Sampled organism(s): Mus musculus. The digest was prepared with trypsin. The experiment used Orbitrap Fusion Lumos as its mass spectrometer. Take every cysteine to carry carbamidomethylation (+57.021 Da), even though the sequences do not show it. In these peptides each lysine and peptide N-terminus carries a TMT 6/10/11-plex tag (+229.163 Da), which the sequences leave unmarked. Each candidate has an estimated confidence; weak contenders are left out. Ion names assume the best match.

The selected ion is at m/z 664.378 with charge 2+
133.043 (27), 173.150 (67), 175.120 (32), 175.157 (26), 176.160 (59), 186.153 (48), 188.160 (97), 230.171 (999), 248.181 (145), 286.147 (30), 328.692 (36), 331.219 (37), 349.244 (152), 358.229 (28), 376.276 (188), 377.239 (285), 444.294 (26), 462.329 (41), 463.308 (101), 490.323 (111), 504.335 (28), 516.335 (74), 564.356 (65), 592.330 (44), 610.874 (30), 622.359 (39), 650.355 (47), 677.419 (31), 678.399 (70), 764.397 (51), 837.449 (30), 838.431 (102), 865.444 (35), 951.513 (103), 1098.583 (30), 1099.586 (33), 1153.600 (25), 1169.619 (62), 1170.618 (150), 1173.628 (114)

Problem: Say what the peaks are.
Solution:
- 230.171: cleaved tag
- 377.239: b1
- 376.276: y1
- 349.244: a1
- 490.323: b2
- 951.513: y6
- 838.431: y5
- 463.308: y2
- 678.399: y4
- 564.356: y3
- 764.397: b4
- 650.355: b3
- 462.329: a2
- 622.359: a3
- 865.444: b5
- 837.449: a5
- 133.043: immonium C(cam)

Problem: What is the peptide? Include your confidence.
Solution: FLCNTSK (confident, 99%)

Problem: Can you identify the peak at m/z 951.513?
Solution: The peak at m/z 951.513 is assigned to y6, which represents the last 6 residues (LCNTSK), charge 1+.

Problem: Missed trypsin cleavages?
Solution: There are none.